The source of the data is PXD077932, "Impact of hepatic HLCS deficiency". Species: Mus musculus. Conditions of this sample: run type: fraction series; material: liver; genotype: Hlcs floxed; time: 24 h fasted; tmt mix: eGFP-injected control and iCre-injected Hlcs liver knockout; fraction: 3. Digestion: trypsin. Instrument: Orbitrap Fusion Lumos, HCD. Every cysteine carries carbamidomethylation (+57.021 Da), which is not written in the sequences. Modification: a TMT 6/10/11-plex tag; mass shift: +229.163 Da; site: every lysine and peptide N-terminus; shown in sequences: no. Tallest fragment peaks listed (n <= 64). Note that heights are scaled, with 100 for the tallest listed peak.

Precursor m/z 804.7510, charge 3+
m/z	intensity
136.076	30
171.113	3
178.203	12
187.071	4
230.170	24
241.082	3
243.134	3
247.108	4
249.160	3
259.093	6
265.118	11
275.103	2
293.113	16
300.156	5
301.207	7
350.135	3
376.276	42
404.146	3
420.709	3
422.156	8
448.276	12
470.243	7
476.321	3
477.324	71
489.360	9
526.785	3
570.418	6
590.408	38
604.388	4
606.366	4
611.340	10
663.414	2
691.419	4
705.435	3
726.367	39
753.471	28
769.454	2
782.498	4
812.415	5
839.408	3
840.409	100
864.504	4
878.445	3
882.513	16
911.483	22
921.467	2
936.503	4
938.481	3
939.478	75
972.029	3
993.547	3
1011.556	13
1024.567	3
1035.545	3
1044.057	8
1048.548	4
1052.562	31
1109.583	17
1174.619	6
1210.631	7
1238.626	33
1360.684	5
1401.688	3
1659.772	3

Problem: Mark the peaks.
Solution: 840.41 -> b5, 939.48 -> b6, 477.32 -> y2, 376.28 -> y1, 726.37 -> b4, 590.41 -> y3, 1238.63 -> b9, 1052.56 -> b7, 136.08 -> Y immonium, 753.47 -> y4, 230.17 -> tag ion, 911.48 -> a6, 1109.58 -> b8, 882.51 -> y5, 293.11 -> internal EY, 1011.56 -> y6, 448.28 -> b2, 265.12 -> internal EY-CO, 611.34 -> b3, 422.16 -> internal EYE, 1210.63 -> a9, 301.21 -> b1, 259.09 -> internal EE, 1174.62 -> y7, 1360.68 -> y9, 300.16 -> internal LGE, 812.42 -> a5, 187.07 -> internal GE, 864.50 -> y5-H2O, 1401.69 -> b10, 241.08 -> internal EE-H2O, 1024.57 -> a7, 404.15 -> internal EYE-H2O, 1659.77 -> b12, 171.11 -> internal LG, 350.14 -> internal GEY, 993.55 -> y6-H2O, 275.10 -> internal EY-H2O, 921.47 -> b6-H2O

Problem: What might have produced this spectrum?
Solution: AFYN[Deamidated]NVLGEYEEYITK
Estimated confidence: firm

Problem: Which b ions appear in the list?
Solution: b1, b2, b3, b4, b5, b6, b7, b8, b9, b10 and b12.

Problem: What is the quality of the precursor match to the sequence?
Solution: With a calculated m/z of 804.7507, the error comes to +0.4 ppm.

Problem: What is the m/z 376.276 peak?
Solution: m/z 376.276 is assigned as y1, that is, the last residue (K), charge 1+.

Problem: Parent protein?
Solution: Ornithine aminotransferase, mitochondrial (Oat, P29758), residues 114 to 129.